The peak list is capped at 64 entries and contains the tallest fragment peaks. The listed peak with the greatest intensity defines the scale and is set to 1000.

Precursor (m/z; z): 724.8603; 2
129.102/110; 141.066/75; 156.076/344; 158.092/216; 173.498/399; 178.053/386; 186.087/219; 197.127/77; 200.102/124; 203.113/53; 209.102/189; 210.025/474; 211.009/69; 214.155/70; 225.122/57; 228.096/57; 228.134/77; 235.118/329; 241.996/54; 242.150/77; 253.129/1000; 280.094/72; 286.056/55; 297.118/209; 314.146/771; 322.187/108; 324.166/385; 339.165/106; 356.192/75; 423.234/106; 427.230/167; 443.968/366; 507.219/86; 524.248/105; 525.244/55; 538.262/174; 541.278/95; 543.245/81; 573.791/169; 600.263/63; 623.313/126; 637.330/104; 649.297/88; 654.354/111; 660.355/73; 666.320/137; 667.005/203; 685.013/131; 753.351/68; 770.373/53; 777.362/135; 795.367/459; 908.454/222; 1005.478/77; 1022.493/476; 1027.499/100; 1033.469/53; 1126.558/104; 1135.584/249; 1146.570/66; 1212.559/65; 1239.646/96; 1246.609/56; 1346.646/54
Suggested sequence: NAQLNIEQDVAPH
Est. probability: 99%
Modifications: none
Precursor mass error: +0.3 ppm
Matched intensity: 62%
From protein: Nicotinamide phosphoribosyltransferase (Nampt, Q99KQ4)
Organism: Mus musculus
Residues whose order the peaks leave open: N1-A2
Assigned peaks: 253.13: y2, 314.15: b3, 1022.49: y9, 795.37: y7, 324.17: y3, 156.08: y1, 235.12: y2-H2O, 1135.58: y10, 908.45: y8, 186.09: b2, 158.09: a2, 297.12: b3-NH3, 538.26: y5, 427.23: b4, 666.32: y6, 777.36: y7-H2O, 623.31: y11-H2O 2+, 200.10: int. AQ, 654.35: b6, 423.23: y4, 524.25: b5-NH3, 637.33: b6-NH3, 541.28: b5, 649.30: y6-NH3, 1005.48: y9-NH3, 242.15: int. QL, 228.13: int. LN, 356.19: int. QLN, 214.16: int. QL-CO, 1246.61: y11-NH3

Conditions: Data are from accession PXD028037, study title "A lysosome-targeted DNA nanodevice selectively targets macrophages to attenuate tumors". Material from Mus musculus was analysed. The sample was digested using trypsin. The peptide ions were fragmented by HCD; the mass spectrometer was Orbitrap Fusion Lumos.